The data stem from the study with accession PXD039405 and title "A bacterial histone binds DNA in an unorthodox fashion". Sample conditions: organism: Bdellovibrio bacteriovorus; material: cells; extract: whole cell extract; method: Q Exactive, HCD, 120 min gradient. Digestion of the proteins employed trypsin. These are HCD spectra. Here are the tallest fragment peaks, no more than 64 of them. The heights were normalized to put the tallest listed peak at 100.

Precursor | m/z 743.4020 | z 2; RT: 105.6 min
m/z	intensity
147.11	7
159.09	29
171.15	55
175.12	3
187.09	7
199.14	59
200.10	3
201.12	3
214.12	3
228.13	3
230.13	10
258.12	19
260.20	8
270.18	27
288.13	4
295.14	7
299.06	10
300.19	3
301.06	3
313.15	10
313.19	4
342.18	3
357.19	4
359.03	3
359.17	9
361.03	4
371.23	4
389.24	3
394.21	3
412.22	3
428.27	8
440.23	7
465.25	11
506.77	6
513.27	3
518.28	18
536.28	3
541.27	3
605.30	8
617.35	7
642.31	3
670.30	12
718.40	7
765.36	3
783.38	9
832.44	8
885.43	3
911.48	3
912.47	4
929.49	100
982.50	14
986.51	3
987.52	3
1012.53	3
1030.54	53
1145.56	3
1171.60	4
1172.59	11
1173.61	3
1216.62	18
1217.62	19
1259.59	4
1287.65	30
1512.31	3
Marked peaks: 147.11 -> y1 +K, 260.20 -> y2 +L, 389.24 -> y3 +E, 518.28 -> y4 +E, 617.35 -> y5 +V, 718.40 -> y6 +T, 832.44 -> y7 +N, 929.49 -> y8 +P, 465.25 -> y8++, 1030.54 -> y9 +T, 1216.62 -> y10 +W, 1287.65 -> y11 +A, 199.14 -> b2 +VV, 270.18 -> b3 +A, 371.23 -> y3-H2O, 911.48 -> y8-H2O, 912.47 -> y8-NH3, 1012.53 -> y9-H2O, 506.77 -> y9-H2O++, 171.15 -> a2, 201.12 -> int(TV), 230.13 -> int(AW-CO), 258.12 -> int(AW), 288.13 -> int(WT), 295.14 -> int(TPN-H2O), 313.15 -> int(TPN), 357.19 -> int(VAW), 359.17 -> int(AWT), 412.22 -> int(PNTV), 670.30 -> int(PNTVEE), 159.09 -> Imm-W, 1217.62 -> y10 13C
Peptide candidates:
  VVAWTPNTVEELK [99%]
Chemical formula: C68H108N16O21
Monoisotopic mass: 1484.7875 Da
Error: +1.3 ppm
Explained intensity: 79%
Bond coverage: 11 of 12
Protein match: UgpQ protein (ugpQ, Q6MJG0)
Protein positions: 273-285